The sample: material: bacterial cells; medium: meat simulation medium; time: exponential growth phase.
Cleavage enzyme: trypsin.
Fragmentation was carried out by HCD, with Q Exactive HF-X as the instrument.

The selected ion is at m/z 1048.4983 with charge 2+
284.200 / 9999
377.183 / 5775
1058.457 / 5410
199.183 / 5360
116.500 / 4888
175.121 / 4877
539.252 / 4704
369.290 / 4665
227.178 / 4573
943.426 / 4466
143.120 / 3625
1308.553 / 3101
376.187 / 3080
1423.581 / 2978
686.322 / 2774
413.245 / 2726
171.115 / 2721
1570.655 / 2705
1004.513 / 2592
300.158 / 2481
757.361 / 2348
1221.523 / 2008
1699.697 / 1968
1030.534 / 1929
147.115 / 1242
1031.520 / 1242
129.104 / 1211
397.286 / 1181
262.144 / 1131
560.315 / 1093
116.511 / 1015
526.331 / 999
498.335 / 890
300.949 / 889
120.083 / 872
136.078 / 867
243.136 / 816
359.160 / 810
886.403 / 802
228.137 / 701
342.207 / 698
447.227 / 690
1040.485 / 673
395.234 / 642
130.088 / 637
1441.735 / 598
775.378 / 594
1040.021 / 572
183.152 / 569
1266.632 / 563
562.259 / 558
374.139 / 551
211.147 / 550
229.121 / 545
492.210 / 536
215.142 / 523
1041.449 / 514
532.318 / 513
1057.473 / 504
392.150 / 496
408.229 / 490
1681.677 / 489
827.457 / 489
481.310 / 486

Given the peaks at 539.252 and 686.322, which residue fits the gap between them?
Difference 147.070, in line with phenylalanine (F) (residue mass 147.068).

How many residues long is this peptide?
Number of residues: 18.

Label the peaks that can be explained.
147.115,y1 +K
262.144,y2 +D
376.187,y3 +N
539.252,y4 +Y
686.322,y5 +F
757.361,y6 +A
886.403,y7 +E
943.426,y8 +G
1058.457,y9 +N[Deamidated]
1221.523,y10 +Y
1308.553,y11 +S
1423.581,y12 +D
1570.655,y13 +F
1699.697,y14 +E
227.178,b2 +LL
284.200,b3 +G
397.286,b4 +I
526.331,b5 +E
129.104,y1-H2O
130.088,y1-NH3
359.160,y3-NH3
1681.677,y14-H2O
199.183,a2
369.290,a4
498.335,a5
143.120,int. LG-CO
171.115,int. LG
215.142,int. IE-CO
243.136,int. IE
300.158,int. GIE
374.139,int. EFD-H2O
392.150,int. EFD
413.245,int. LGIE
447.227,int. GIEF
120.083,immonium F
136.078,immonium Y

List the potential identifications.
LLGIEFDSYN[Deamidated]GEAFYNDK 0.99

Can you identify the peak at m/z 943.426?
The peak at m/z 943.426 comes from y8, that is, the last 8 residues (GEAFYNDK), charge 1+.

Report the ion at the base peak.
It is b3 at m/z 284.200: the first 3 residues (LLG), charge 1+.

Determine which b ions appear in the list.
b2, b3, b4 and b5.